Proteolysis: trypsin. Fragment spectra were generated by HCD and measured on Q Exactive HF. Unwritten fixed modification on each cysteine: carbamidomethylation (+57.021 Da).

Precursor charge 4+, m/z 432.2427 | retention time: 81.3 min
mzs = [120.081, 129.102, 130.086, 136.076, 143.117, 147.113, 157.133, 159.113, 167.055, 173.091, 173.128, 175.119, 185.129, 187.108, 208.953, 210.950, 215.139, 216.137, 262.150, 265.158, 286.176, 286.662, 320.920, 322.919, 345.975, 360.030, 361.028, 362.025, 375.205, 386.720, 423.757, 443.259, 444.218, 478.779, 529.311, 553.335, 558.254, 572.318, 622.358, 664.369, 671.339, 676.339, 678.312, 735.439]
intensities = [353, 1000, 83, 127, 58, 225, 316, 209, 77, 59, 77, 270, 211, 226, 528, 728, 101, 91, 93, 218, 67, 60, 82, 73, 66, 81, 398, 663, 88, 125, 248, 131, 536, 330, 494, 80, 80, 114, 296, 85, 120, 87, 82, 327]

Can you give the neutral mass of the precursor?
M = (m/z − 1.00728) × 4 = 1724.942 Da.

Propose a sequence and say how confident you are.
1. NEKGELVALTVKPGDR (0.99)

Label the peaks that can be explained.
y1 = 175.119, y5++ = 286.662, y7++ = 386.720, y8++ = 443.259, y4 = 444.218, y9++ = 478.779, b5 = 558.254, y5 = 572.318, b6 = 671.339

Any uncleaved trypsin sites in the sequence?
1 left uncut: after K3.

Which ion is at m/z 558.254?
mz=558.254; ion=b5; description=the first 5 residues (NEKGE), charge 1+

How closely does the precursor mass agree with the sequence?
m/z (calc) = 432.2428; error = -0.2 ppm.